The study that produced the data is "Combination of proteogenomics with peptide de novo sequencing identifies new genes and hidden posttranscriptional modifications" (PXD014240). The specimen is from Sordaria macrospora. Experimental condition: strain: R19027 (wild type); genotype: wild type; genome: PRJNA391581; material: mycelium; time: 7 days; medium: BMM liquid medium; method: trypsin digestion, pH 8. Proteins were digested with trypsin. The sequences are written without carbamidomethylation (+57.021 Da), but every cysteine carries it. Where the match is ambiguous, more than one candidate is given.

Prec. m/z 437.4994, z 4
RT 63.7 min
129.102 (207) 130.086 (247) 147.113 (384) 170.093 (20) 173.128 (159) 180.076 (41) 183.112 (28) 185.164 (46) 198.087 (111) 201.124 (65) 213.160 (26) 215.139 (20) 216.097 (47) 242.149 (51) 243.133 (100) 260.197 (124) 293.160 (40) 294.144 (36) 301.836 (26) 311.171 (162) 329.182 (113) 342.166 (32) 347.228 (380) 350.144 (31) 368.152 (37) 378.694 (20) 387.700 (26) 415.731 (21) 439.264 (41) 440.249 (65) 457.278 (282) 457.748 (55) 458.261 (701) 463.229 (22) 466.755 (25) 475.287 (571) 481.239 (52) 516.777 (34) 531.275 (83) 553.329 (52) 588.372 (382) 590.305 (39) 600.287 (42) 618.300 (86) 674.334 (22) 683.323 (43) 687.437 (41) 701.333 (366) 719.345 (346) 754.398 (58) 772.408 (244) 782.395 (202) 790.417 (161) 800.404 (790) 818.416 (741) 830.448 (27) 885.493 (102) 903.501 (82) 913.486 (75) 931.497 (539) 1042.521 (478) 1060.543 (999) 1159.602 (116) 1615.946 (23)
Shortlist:
- ETHLHTVIEVLQSIK (99%)
Calculated mass: 1745.9676 Da | Explained intensity: 87% | Bond coverage: 12 of 14 | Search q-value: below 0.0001 | Protein match: Actin-related protein 2/3 complex subunit 5 (SMACR_09493, A0A8S8Z9M2) | Residues: 205-219 | Taxon: Sordaria macrospora | Observed mass: 1745.968 Da | Order not shown by the fragments: E1-H3
Ion assignments:
129.102 → y1-18
130.086 → y1-17
147.113 → y1
173.128 → internal TV-28
183.112 → internal TV-18
185.164 → internal VI-28
198.087 → internal QS-18
201.124 → internal TV
213.160 → internal VI
215.139 → internal IE-28
216.097 → internal QS
242.149 → internal LQ
243.133 → internal IE
260.197 → y2
311.171 → b8^3
329.182 → internal LQS
347.228 → y3
350.144 → b3-18
368.152 → b3
457.278 → y4-18
458.261 → y4-17
463.229 → b4-18
475.287 → y4
481.239 → b4
588.372 → y5
590.305 → a5
600.287 → b5-18
618.300 → b5
687.437 → y6
701.333 → b6-18
719.345 → b6
790.417 → a7
800.404 → b7-18
818.416 → b7
903.501 → a8
913.486 → b8-18
931.497 → b8
1042.521 → b9-18
1060.543 → b9
1159.602 → b10